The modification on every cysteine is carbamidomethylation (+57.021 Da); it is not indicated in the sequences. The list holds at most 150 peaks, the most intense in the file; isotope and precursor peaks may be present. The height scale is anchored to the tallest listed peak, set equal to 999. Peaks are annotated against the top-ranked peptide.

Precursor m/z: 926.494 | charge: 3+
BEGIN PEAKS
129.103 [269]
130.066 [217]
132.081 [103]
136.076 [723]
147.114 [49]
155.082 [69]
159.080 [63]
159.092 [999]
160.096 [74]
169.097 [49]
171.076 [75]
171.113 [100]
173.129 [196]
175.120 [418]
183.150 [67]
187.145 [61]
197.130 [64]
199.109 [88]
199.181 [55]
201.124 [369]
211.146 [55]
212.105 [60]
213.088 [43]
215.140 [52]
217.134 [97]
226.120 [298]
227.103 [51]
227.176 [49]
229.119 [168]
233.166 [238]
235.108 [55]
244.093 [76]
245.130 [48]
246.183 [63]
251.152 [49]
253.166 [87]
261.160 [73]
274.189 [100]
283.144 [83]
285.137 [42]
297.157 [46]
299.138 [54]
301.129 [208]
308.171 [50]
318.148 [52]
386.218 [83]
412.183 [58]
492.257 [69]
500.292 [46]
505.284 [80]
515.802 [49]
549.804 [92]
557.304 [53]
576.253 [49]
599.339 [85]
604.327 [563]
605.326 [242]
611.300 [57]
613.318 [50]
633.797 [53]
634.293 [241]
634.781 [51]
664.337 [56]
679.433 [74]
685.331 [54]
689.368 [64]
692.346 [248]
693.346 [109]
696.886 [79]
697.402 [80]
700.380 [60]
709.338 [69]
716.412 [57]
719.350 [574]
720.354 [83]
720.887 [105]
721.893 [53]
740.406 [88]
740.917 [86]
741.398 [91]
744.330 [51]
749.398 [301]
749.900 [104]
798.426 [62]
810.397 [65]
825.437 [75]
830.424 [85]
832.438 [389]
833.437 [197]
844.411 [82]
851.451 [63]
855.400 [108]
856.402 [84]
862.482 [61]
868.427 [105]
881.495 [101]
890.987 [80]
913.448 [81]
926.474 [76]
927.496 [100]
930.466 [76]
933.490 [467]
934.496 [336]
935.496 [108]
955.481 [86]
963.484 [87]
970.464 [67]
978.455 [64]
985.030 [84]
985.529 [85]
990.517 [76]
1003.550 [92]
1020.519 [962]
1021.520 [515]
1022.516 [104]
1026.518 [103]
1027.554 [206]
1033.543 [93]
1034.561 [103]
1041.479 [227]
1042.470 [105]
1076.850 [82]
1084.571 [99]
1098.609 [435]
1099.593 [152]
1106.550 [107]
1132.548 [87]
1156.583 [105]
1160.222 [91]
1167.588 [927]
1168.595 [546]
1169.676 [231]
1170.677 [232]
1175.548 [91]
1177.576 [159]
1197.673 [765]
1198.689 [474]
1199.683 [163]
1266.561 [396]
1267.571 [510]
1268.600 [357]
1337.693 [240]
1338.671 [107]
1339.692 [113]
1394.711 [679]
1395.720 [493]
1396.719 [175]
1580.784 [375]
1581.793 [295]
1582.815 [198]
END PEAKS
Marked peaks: 175.120 [y1] | 274.189 [y2] | 604.327 [y5] | 719.350 [y6] | 832.438 [y7] | 933.490 [y8] | 1020.519 [y9] | 1167.588 [y10] | 1337.693 [y12] | 1394.711 [y13] | 1580.784 [y14] | 1106.550 [y21++] | 679.433 [b6] | 1027.554 [b10] | 1098.609 [b11] | 549.804 [b11++] | 1197.673 [b12] | 599.339 [b12++] | 720.887 [b14++] | 749.398 [b15++] | 253.166 [b2-NH3] | 862.482 [b9-H2O] | 505.284 [b10-H2O++] | 740.406 [b15-H2O++] | 1169.676 [a12] | 169.097 [int(AP)] | 171.113 [int(IG)] | 187.145 [int(TI-CO)] | 197.130 [int(TI-H2O)] | 201.124 [int(ID-CO)] | 215.140 [int(TI)] | 226.120 [int(PQ)] | 229.119 [int(ID)] | 233.166 [int(LF-CO)] | 235.108 [int(SF)] | 261.160 [int(LF)] | 297.157 [int(APQ)] | 301.129 [int(WGG)] | 159.092 [imm(W)] | 160.096 [imm(W) iso1] | 605.326 [y5 iso1] | 720.354 [y6 iso1] | 749.900 [b15++ iso1] | 833.437 [y7 iso1] | 934.496 [y8 iso1] | 935.496 [y8 iso2] | 1021.520 [y9 iso1] | 1022.516 [y9 iso2] | 1168.595 [y10 iso1] | 1170.677 [a12 iso1] | 1395.720 [y13 iso1] | 1396.719 [y13 iso2] | 1581.793 [y14 iso1]
Best hit: IRAPQIGGSFAVWGGLFSTIDCGLVR
P(correct): 0.99
PTMs: only the fixed ones
Elemental formula: C126H197N35O34S
Explained intensity: 58%
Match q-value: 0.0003
From protein: Mitochondrial import inner membrane translocase subunit Tim17-B (TIMM17B, O60830)
Observed mass: 2776.460 Da

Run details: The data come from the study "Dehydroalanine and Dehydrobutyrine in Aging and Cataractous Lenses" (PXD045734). Material from Homo sapiens was analysed. Conditions of this sample: material: lens fiber cells; extract: urea-insoluble fraction; lens region: inner nucleus. Cleaved with trypsin. Which instrument and fragmentation? Q Exactive and HCD.